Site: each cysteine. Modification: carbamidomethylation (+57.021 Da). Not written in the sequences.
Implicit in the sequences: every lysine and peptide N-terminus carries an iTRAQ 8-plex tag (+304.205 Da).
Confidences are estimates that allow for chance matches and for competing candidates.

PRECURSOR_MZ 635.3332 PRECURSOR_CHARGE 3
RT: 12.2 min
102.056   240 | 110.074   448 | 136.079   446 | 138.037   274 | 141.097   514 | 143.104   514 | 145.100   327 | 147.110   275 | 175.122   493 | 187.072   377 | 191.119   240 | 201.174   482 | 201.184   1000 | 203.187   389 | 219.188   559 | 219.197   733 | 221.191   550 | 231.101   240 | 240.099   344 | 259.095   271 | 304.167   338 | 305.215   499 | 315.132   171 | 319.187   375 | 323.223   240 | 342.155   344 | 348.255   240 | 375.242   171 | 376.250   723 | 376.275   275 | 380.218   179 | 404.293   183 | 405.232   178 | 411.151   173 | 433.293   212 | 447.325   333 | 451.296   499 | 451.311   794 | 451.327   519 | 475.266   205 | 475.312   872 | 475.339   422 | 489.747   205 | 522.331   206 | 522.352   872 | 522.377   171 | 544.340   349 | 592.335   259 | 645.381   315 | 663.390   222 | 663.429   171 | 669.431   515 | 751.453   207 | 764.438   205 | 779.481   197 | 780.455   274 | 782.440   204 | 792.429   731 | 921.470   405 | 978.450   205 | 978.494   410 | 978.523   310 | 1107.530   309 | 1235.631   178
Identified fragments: 348.255 is a1, 376.250 is b1, 447.325 is a2, 451.311 is y1, 475.312 is b2, 522.352 is y2, 544.340 is b3-H2O, 645.381 is b4-H2O, 663.390 is b4, 669.431 is y3, 764.438 is a5, 780.455 is y4-NH3, 792.429 is b5, 921.470 is b6, 978.494 is b7, 1107.530 is b8
Candidates:
#1 AVSTEEGEQFAK - 99%
Mods: only the fixed ones
Chemical formula: C69[13C]14H134N20[15N]2O28
Calculated mass: 1903.0148 Da
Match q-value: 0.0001
Source protein: Ras-related protein RABB1c (Ahy_A04g021041, A0A445DJI2)
Position in protein: 128-139
Precursor neutral mass: 1902.978 Da
Residues the ladder does not order: S3-T4

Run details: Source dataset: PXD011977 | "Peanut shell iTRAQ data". This sample is of Arachis hypogaea origin. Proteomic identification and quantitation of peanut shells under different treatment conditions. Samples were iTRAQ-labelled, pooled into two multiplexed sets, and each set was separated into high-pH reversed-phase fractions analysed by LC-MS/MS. Recorded for this sample: run type: fraction series; material: shell; extract: high-pH reversed-phase peptide fraction; itraq channels: mixed treatment conditions. Proteolysis was carried out with trypsin. These spectra were measured on TripleTOF 5600.